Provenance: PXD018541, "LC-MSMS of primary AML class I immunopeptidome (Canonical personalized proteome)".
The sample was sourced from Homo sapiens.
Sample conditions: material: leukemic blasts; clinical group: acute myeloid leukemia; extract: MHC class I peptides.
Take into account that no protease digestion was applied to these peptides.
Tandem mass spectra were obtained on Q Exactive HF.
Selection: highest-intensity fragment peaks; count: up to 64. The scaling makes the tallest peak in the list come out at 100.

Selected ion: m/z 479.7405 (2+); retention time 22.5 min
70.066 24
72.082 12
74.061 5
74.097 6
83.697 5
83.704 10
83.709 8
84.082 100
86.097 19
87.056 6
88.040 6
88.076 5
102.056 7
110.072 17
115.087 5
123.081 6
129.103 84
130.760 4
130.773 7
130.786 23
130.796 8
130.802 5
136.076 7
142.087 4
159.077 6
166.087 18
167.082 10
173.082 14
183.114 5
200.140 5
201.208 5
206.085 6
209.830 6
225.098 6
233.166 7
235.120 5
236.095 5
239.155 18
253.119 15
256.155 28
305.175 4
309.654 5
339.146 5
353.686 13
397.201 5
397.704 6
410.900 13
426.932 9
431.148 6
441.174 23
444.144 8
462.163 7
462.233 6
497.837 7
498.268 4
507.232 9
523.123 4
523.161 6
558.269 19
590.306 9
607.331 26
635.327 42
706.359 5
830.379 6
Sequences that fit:
1) KASNPHASF (99%)
PTMs: none; Formula: C42H63N13O13; Calculated mass: 957.4668 Da; Intensity explained: 40%; Cleavages seen: 7 of 8; Protein match: E3 ubiquitin-protein ligase RNF123 (RNF123, Q5XPI4); Protein positions: 573-581; Organism: Homo sapiens; Observed mass: 957.466 Da; Residues whose order the peaks leave open: S3-N4
Marked peaks:
70.066 24 Imm-P
72.082 12 ?
74.061 5 ?
74.097 6 ?
83.697 5 ?
83.704 10 ?
83.709 8 ?
84.082 100 Imm-K-NH3
86.097 19 ?
87.056 6 Imm-N
88.040 6 ?
88.076 5 ?
102.056 7 ?
110.072 17 Imm-H
115.087 5 ?
123.081 6 ?
129.103 84 ?
130.760 4 ?
130.773 7 ?
130.786 23 ?
130.796 8 ?
130.802 5 ?
136.076 7 ?
142.087 4 ?
159.077 6 ?
166.087 18 y1
167.082 10 ?
173.082 14 ?
183.114 5 b2-NH3
200.140 5 b2
201.208 5 ?
206.085 6 ?
209.830 6 ?
225.098 6 ?
233.166 7 ?
235.120 5 ?
236.095 5 ?
239.155 18 ?
253.119 15 y2
256.155 28 ?
305.175 4 ?
309.654 5 b6-NH3++
339.146 5 ?
353.686 13 b7++
397.201 5 b8++
397.704 6 ?
410.900 13 ?
426.932 9 ?
431.148 6 ?
441.174 23 ?
444.144 8 ?
462.163 7 ?
462.233 6 ?
497.837 7 ?
498.268 4 b5
507.232 9 ?
523.123 4 ?
523.161 6 ?
558.269 19 y5
590.306 9 ?
607.331 26 a6
635.327 42 b6
706.359 5 b7
830.379 6 y8